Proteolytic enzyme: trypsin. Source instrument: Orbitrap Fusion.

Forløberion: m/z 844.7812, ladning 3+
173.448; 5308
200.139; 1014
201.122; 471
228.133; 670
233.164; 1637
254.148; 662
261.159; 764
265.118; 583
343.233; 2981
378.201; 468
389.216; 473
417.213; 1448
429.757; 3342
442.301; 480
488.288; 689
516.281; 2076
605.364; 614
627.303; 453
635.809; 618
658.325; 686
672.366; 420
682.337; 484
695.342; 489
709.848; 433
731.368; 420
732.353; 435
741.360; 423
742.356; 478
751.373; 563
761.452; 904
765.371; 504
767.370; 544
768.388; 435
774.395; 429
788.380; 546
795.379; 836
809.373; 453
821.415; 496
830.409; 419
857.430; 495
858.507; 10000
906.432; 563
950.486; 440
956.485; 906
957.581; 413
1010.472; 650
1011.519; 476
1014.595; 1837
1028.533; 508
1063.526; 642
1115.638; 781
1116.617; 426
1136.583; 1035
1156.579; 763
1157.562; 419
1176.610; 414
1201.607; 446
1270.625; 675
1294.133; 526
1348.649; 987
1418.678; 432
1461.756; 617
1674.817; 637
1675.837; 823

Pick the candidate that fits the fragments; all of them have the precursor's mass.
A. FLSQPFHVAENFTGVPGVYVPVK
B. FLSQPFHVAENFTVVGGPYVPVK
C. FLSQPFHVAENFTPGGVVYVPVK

The answer is A. Matched b and y ions stand at 18 for A, 12 for B and 12 for C.

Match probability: 0.99
Ions assigned:
mz,ion
343.233,y3+
442.301,y4+
605.364,y5+
761.452,y7+
858.507,y8+
429.757,y8++
957.581,y9+
1014.595,y10+
1115.638,y11+
1136.583,y21++
261.159,b2+
857.430,b7+
956.485,b8+
1156.579,b10+
1270.625,b11+
635.809,b11++
788.380,b14++
1674.817,b15+
627.303,b11-NH3++
906.432,b17-NH3++
233.164,a2+
201.122,int. LS
254.148,int. GVP
417.213,int. PGVY
516.281,int. PGVYV